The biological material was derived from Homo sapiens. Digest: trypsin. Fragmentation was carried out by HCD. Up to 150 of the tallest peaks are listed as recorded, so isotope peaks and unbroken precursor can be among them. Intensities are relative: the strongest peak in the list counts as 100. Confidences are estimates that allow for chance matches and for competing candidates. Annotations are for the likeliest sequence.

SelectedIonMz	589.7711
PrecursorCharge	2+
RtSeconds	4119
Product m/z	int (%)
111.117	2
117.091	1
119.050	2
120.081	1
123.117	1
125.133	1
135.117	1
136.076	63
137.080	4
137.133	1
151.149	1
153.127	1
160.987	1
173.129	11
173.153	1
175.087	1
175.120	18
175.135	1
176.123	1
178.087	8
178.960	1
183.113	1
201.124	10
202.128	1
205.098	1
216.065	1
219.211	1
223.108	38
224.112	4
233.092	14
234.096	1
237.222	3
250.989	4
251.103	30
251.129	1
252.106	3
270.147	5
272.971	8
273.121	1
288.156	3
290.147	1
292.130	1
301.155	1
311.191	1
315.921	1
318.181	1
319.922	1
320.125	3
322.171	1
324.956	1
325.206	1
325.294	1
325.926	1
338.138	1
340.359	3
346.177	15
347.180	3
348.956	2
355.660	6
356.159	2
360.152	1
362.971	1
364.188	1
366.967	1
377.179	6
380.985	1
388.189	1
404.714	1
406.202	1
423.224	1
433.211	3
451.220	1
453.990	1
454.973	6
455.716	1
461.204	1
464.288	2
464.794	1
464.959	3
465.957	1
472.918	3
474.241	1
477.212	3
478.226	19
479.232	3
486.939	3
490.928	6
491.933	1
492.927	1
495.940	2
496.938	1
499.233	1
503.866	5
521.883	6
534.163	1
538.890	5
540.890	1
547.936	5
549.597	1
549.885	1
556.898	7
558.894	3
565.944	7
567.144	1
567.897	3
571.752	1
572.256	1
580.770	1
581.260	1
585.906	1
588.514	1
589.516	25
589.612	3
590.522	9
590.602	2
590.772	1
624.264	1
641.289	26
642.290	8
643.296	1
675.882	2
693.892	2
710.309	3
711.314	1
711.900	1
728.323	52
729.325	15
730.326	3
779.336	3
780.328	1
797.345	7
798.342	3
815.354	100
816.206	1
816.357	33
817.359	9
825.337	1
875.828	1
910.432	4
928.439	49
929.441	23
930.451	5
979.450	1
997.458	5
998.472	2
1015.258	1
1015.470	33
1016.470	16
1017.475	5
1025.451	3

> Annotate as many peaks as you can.
175.120 = y1; 290.147 = y2; 377.179 = y3; 478.226 = y4; 641.289 = y5; 728.323 = y6; 815.354 = y7; 928.439 = y8; 1015.470 = y9; 251.103 = b2; 364.188 = b3; 451.220 = b4; 273.121 = y2-17; 360.152 = y3-17; 461.204 = y4-17; 624.264 = y5-17; 710.309 = y6-18; 355.660 = y6-18^2; 797.345 = y7-18; 910.432 = y8-18; 455.716 = y8-18^2; 997.458 = y9-18; 499.233 = y9-18^2; 233.092 = b2-18; 346.177 = b3-18; 433.211 = b4-18; 223.108 = a2; 423.224 = a4; 580.770 = prec-18^2; 581.260 = prec-17^2; 173.129 = SL-28 internal; 183.113 = SL-18 internal; 201.124 = SL internal; 270.147 = SLS-18 internal; 288.156 = SLS internal; 320.125 = SSY-18 internal; 338.138 = SSY internal; 136.076 = Y immonium; 137.080 = Y immonium iso1; 176.123 = y1 iso1; 202.128 = SL internal iso1; 224.112 = a2 iso1; 234.096 = b2-18 iso1; 252.106 = b2 iso1; 347.180 = b3-18 iso1; 356.159 = y6-18^2 iso1; 479.232 = y4 iso1; 642.290 = y5 iso1; 643.296 = y5 iso2; 711.314 = y6-18 iso1; 729.325 = y6 iso1; 730.326 = y6 iso2; 798.342 = y7-18 iso1; 816.357 = y7 iso1; 817.359 = y7 iso2; 929.441 = y8 iso1; 930.451 = y8 iso2; 1016.470 = y9 iso1; 1017.475 = y9 iso2

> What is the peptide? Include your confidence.
YSLSSYTSDR, 99%

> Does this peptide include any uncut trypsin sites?
No site was missed.